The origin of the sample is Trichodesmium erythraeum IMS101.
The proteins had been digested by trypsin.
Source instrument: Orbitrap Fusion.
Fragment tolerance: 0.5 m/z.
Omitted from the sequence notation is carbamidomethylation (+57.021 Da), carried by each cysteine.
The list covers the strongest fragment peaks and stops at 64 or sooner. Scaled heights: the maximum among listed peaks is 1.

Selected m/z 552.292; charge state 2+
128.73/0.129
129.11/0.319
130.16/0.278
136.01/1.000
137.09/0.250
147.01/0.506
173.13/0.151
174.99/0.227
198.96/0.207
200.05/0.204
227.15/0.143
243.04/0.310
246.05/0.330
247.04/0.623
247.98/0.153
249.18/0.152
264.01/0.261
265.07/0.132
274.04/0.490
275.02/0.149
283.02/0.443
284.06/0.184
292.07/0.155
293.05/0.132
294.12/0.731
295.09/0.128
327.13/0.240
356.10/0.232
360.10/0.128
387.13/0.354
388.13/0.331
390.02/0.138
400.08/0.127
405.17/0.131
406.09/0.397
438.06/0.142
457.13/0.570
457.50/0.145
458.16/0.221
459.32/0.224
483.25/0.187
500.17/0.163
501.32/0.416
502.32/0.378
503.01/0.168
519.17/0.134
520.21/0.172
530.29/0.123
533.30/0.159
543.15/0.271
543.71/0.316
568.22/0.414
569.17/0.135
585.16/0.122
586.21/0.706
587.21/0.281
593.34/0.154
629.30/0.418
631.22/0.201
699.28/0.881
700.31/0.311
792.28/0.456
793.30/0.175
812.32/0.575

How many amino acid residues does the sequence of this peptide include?
Residues: 8.

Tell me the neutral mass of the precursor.
Computed: 1102.569 Da. Method: (m/z − 1.00728) × 2.

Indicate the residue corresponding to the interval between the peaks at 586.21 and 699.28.
Observed 113.07, residue mass 113.08, matched to leucine or isoleucine (L/I).

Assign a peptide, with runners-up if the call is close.
1. QYILEYFK, very strong, 99%

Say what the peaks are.
  136.01 Y immonium
  699.28 y_5
  294.12 y_2
  586.21 y_4
  812.32 y_6
  457.13 y_3
  147.01 y_1
  274.04 b_2-H2O
  792.28 b_6-H2O
  387.13 b_3-H2O
  129.11 y_1-H2O
  700.31 y_5+i
  587.21 y_4+i
  543.15 precursor-H2O(2+)
  264.01 a_2
  500.17 b_4-H2O
  292.07 b_2
  405.17 b_3

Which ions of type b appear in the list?
b2 and b3.

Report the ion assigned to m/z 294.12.
m/z 294.12 is assigned as y_2, that is, the last 2 residues (FK), charge 1+.

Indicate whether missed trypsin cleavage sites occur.
The peptide contains none.

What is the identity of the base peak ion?
m/z 136.01 represents Y immonium, namely the immonium ion of tyrosine.